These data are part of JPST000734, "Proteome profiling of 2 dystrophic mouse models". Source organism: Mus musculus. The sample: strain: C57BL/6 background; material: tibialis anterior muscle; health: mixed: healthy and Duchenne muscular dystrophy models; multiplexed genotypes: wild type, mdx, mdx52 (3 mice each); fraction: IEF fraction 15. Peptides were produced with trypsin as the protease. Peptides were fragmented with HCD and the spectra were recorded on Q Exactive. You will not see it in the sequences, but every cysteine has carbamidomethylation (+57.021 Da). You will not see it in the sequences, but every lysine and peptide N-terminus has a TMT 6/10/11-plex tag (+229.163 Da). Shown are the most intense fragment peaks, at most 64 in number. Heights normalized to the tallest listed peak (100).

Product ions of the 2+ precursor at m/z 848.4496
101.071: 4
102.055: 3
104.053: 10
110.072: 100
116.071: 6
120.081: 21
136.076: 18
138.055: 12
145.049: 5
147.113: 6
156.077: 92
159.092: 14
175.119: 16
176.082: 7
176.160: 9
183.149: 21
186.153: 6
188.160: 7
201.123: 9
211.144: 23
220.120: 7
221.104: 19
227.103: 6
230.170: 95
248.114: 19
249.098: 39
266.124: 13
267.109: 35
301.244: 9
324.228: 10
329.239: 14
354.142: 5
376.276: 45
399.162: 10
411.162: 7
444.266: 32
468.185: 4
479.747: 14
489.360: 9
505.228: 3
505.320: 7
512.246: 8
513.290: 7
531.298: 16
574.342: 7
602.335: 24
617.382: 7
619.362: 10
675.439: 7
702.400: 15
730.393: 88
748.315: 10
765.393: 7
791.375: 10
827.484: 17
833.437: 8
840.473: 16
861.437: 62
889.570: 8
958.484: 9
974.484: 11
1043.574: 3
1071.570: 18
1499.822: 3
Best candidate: VDSAQMPLILDQH
Match probability: 99%
Chemical formula: C71[13C]4H123N18[15N]O23S | Calculated monoisotopic mass: 1694.8864 Da | Explained intensity: 63% | Bonds covered: 11 of 12 | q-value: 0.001 | Source protein: Alpha-sarcoglycan (Sgca, P82350) | Position in protein: 375-387 | Organism: Mus musculus
What each peak is:
m/z 101.071: Imm-Q
m/z 104.053: Imm-M
m/z 110.072: Imm-H
m/z 156.077: y1
m/z 183.149: internal-PL-CO
m/z 211.144: internal-PL
m/z 230.170: cleaved tag
m/z 266.124: y2-H2O
m/z 267.109: y2-NH3
m/z 301.244: a1
m/z 324.228: internal-PLI
m/z 329.239: b1
m/z 399.162: y3
m/z 444.266: b2
m/z 512.246: y4
m/z 513.290: b3-H2O
m/z 531.298: b3
m/z 574.342: a4
m/z 602.335: b4
m/z 702.400: a5
m/z 730.393: b5
m/z 833.437: a6
m/z 861.437: b6
m/z 958.484: b7
m/z 1043.574: a8
m/z 1071.570: b8